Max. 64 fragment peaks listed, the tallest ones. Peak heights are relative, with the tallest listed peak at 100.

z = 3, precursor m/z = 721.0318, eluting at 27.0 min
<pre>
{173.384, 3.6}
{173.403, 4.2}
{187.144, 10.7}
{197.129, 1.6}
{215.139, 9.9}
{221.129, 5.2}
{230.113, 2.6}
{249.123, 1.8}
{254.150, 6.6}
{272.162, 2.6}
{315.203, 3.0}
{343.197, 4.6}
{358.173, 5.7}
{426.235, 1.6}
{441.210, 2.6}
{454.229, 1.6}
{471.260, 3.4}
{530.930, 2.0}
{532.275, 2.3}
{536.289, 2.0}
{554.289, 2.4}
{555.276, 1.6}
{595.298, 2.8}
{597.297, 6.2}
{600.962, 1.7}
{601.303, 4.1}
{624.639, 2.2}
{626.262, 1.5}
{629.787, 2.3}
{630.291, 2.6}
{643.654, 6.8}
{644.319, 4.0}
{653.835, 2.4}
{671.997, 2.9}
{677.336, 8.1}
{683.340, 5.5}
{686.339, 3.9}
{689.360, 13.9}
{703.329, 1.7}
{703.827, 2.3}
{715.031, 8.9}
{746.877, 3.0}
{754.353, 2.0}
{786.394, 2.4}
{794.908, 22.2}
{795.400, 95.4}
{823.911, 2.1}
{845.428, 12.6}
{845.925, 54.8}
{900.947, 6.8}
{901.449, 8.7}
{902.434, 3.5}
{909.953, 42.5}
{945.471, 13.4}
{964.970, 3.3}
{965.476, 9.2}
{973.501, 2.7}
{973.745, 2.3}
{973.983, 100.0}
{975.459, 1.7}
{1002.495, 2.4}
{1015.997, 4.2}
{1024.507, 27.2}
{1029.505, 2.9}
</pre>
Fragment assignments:
597.297  y10++
653.835  y11++
689.360  y12++
746.877  y13++
795.400  y14++
909.953  y16++
945.471  y17++
973.983  y18++
1024.507  y19++
683.340  y19+++
215.139  b2
272.162  b3
343.197  b4
471.260  b5
845.925  b16++
786.394  y14-H2O++
900.947  y16-H2O++
901.449  y16-NH3++
964.970  y18-H2O++
965.476  y18-NH3++
1015.997  y19-NH3++
197.129  b2-H2O
254.150  b3-H2O
454.229  b5-NH3
554.289  b6-H2O
555.276  b6-NH3
187.144  a2
315.203  a4
715.031  precursor-H2O+++
230.113  int(QT)
358.173  int(TGAQ)
ID: ITGAQTPN(deam)AIMGYTNRPQAR, probability 95%
Modified residues: deamidation on N8
Elemental formula: C91H149N29O30S
Share of listed intensity explained: 79%
Cleavages seen: 11 of 19
Protein: N,N-dimethylformamidase beta subunit-like C-terminal domain-containing protein (FEAC_25180, A0A0D8FRJ6)
Taxon: Ferrimicrobium acidiphilum
Residues whose order the peaks leave open: M11-R16, P17-R20

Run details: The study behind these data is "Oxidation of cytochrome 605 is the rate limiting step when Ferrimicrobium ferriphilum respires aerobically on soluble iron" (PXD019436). The specimen is from Ferrimicrobium acidiphilum DSM 19497. Digest: trypsin. Fragmentation by HCD; spectra measured on Orbitrap Fusion.